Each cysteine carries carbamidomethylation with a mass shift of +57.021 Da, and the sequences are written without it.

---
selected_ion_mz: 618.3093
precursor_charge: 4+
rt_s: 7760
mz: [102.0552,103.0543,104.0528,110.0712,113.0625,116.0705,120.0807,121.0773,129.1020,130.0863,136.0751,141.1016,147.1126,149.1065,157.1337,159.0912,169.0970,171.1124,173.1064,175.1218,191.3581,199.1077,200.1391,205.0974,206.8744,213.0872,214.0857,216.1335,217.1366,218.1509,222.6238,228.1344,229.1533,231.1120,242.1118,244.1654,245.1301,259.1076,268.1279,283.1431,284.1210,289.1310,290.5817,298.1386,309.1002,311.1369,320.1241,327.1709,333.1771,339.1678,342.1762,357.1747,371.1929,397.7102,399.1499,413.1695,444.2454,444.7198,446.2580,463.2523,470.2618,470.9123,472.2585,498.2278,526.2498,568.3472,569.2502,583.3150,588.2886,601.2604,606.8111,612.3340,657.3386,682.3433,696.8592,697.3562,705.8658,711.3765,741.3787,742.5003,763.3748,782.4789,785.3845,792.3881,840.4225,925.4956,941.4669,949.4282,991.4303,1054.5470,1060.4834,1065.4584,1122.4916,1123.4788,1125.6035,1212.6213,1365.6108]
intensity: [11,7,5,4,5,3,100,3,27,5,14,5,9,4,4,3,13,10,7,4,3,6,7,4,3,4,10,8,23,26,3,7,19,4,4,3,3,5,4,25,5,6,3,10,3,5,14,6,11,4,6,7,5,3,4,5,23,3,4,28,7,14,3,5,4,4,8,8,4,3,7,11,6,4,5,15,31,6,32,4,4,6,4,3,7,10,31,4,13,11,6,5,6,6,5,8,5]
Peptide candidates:
#1 SKLDPAEFGDPTSAITEQHIDAK	almost certain
Elemental formula: C107H168N28O39
Mass error: +2.3 ppm
Explained intensity: 60%
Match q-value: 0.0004
Source protein: Lipoxygenase (LOC112292633, A9U1H4)
Residues: 451-473
Precursor neutral mass: 2469.208 Da
Stretches of unproven order: S1-K2, L3-D4, P5-A6
Marked peaks: imm(E) at 102.0552, imm(H) at 110.0712, imm(F) at 120.0807, y1-H2O at 129.1020, y1-NH3 at 130.0863, int(PA-CO) at 141.1016, y1 at 147.1126, int(PA) at 169.0970, b2-NH3 at 199.1077, y2-H2O at 200.1391, int(FG) at 205.0974, int(DP) at 213.0872, b2 at 216.1335, y2 at 218.1509, b4²⁺ at 222.6238, int(DPA) at 284.1210, int(PAE) at 298.1386, int(FGD) at 320.1241, y3 at 333.1771, int(PTSA) at 357.1747, b7²⁺ at 371.1929, b4 at 444.2454, b8²⁺ at 444.7198, y4 at 446.2580, int(PTSAI) at 470.2618, y13³⁺ at 470.9123, y5 at 583.3150, y11²⁺ at 606.8111, b6 at 612.3340, y12²⁺ at 657.3386, y13-H2O²⁺ at 696.8592, y13-NH3²⁺ at 697.3562, y13²⁺ at 705.8658, y6 at 711.3765, b7 at 741.3787, y14²⁺ at 763.3748, y7 at 840.4225, y8 at 941.4669, y9 at 1054.5470, b10 at 1060.4834, y10 at 1125.6035, y11 at 1212.6213

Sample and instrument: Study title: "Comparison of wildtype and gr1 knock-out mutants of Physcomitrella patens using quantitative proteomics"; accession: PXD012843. Taxon: Physcomitrium patens. The sample: material: protonema; treatment: low light; mixed genotypes: wild type background (plastid roGFP2 sensor line) and gr1 knockout. The digest was prepared with trypsin. Fragmentation by HCD; spectra measured on Q Exactive.